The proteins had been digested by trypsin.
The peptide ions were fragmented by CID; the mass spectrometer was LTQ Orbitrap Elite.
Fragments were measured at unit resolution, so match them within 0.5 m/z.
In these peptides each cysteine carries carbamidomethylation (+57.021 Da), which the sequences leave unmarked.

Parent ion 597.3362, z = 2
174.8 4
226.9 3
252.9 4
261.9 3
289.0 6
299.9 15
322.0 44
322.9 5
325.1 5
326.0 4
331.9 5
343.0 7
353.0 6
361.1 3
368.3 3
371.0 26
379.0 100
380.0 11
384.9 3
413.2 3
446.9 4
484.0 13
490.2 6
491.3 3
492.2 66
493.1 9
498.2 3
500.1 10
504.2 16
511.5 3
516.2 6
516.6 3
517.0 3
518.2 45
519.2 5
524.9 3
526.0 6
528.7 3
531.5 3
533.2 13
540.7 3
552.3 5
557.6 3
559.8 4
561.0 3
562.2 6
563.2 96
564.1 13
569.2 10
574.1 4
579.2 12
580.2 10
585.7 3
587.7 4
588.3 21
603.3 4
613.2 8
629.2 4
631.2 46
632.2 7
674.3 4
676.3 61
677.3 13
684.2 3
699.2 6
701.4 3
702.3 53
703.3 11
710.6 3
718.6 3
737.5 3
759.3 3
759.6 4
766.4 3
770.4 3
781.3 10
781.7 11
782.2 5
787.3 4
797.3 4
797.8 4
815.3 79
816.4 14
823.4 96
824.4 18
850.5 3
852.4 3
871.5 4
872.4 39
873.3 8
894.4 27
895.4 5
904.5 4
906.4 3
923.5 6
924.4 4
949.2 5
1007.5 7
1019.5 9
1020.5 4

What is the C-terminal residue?
R = arginine.

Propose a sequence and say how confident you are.
1. ADLAFIAIGFR (0.99)

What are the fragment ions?
* 379.0 = y3
* 563.2 = y5
* 823.4 = y7
* 815.3 = b8
* 492.2 = y4
* 676.3 = y6
* 702.3 = b7
* 631.2 = b6
* 518.2 = b5
* 322.0 = y2
* 872.4 = b9
* 894.4 = y8
* 371.0 = b4
* 588.3 = precursor-H2O(2+)
* 824.4 = y7 13C
* 504.2 = y9(2+)
* 299.9 = b3
* 816.4 = b8 13C
* 677.3 = y6 13C
* 564.1 = y5 13C
* 380.0 = y3 13C
* 703.3 = b7 13C
* 500.1 = b5-H2O
* 493.1 = y4 13C
* 1019.5 = b10
* 613.2 = b6-H2O
* 873.3 = b9 13C
* 1007.5 = y9
* 632.2 = b6 13C
* 353.0 = b4-H2O
* 490.2 = a5
* 519.2 = b5 13C
* 895.4 = y8 13C
* 603.3 = a6
* 797.3 = b8-H2O
* 1020.5 = b10 13C
* 684.2 = b7-H2O
* 361.1 = y3-H2O

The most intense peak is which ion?
The m/z 379.0 peak is y3, meaning the last 3 residues (GFR), charge 1+.

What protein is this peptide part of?
Glutamate synthase, NADH/NADPH, small subunit domain protein (DLJ82_2296, A0A2Z4YG33, Rhizobium leguminosarum), residues 401 to 411; the same sequence is also encoded elsewhere (other genes: 12).